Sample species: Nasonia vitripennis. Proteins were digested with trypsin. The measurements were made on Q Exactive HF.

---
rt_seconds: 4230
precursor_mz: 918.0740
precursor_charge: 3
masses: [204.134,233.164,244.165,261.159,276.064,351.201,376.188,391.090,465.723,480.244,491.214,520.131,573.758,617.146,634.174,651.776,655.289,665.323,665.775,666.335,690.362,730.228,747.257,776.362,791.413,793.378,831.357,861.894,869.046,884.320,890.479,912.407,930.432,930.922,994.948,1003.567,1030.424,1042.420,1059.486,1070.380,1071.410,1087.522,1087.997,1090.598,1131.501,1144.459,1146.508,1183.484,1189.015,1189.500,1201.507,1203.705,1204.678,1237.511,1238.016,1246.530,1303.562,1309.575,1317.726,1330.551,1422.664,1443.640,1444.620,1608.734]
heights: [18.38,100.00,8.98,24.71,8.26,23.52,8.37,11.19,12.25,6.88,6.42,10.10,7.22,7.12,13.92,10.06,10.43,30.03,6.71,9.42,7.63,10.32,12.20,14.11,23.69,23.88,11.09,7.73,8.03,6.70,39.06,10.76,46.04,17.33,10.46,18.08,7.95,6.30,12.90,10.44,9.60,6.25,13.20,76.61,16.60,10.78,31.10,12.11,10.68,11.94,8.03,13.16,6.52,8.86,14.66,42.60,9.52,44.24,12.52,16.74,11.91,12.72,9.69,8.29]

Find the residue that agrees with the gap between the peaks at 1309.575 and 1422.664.
For a gap of 113.089, the match is leucine or isoleucine (L/I), with residue mass 113.084.

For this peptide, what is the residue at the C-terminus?
Lysine, symbol K.

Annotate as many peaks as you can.
204.134 y2
351.201 y3
480.244 y4
665.323 y6
793.378 y7
930.432 y8
465.723 y8^2+
1059.486 y9
1146.508 y10
573.758 y10^2+
1309.575 y11
655.289 y11^2+
1422.664 y12
1608.734 y13
861.894 y14^2+
994.948 y16^2+
1087.997 y17^2+
1131.501 y18^2+
1189.015 y19^2+
1246.530 y20^2+
831.357 y20^3+
869.046 y21^3+
261.159 b2
376.188 b3
491.214 b4
1030.424 b8
1144.459 b9
1330.551 b10
665.775 b10^2+
1443.640 b11
1201.507 b19^2+
1303.562 b21^2+
776.362 y7-NH3
1237.511 y20-H2O^2+
1238.016 y20-NH3^2+
233.164 a2
912.407 precursor-NH3^3+

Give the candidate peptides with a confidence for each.
FIDDSWEHNWIYSEHQGQEFGK [0.99]
Probable co-eluting peptide: C(cam)DDENISIVTSEDVLK, charge 2, m/z 918.93; its peaks: b2 276.064, b3 391.090, b4 520.131, b5 634.174, y6 690.362, b6 747.257, y7 791.413, y8 890.479, y9 1003.567, y10 1090.598, y12 1317.726